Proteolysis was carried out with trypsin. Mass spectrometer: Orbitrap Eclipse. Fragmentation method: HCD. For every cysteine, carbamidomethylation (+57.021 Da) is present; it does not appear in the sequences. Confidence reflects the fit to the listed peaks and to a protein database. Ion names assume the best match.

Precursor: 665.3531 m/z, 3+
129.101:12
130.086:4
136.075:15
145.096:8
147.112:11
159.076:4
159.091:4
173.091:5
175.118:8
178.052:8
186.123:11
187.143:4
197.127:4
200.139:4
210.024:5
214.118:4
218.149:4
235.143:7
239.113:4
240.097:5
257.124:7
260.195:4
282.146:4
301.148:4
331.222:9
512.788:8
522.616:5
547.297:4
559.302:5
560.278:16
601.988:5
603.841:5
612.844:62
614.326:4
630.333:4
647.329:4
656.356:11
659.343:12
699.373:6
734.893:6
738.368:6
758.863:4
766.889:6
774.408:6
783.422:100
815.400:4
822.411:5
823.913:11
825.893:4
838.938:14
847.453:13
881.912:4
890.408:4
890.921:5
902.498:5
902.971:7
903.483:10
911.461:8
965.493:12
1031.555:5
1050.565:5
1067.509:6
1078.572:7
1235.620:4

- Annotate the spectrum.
  y1+ +R at 175.118, y2+ +R at 331.222, y5+ +SPD at 630.333, y11++ at 614.326, y13++ +GL at 699.373, y14++ +A at 734.893, y15++ +P at 783.422, y16++ +Q at 847.453, b2+ +TA at 173.091, b3+ +Q at 301.148, y15-H2O++ at 774.408, y16-NH3++ at 838.938, y17-NH3++ at 902.971, a2+ at 145.096, precursor-H2O+++ at 659.343

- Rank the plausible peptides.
  TAQQPAGLALENVASPDRR (99%)

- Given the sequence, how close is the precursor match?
  Calculated m/z: 665.3520; error: +1.7 ppm.